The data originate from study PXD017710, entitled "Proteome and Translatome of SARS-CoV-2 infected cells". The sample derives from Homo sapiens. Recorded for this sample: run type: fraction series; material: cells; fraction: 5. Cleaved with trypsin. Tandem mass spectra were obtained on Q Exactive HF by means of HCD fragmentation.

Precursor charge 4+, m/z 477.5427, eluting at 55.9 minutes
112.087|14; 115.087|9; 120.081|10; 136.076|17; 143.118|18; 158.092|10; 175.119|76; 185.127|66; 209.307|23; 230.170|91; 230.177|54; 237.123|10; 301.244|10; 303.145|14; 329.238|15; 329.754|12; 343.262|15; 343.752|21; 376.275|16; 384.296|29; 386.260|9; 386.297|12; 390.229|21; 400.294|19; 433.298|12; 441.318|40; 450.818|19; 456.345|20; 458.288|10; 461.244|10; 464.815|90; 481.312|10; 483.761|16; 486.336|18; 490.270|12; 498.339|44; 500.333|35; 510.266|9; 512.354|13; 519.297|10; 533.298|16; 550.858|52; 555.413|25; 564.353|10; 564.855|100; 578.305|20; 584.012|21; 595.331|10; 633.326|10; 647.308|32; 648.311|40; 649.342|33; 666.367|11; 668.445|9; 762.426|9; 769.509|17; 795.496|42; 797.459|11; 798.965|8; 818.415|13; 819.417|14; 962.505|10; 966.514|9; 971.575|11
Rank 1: (tmt)-VK(tmt)LEAEIATYRR
Reliability: very high
Other candidates: nothing close
Modified residues: a TMT 6/10/11-plex tag on the N-terminus and a TMT 6/10/11-plex tag on K2
Mass error: +0.6 ppm
Intensity explained: 42%
Bond coverage: 9 of 11
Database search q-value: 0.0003
Protein: Keratin, type I cytoskeletal 18 (KRT18, P05783)
Position in protein: 371-382
Order not shown by the fragments: T9-R11
Identified fragments: 564.855 -> b6 2+, 230.170 -> intact tag, 464.815 -> b4 2+, 175.119 -> y1, 500.333 -> b5 2+, 649.342 -> y5-NH3, 390.229 -> y6 2+, 343.752 -> b2 2+, 578.305 -> y4-NH3, 400.294 -> b3 2+, 136.076 -> Y immonium, 329.238 -> b1, 112.087 -> R-NH3 immonium, 490.270 -> y8 2+, 666.367 -> y5, 595.331 -> y4, 158.092 -> y1-NH3, 962.505 -> y8-NH3, 301.244 -> a1, 762.426 -> y6-NH3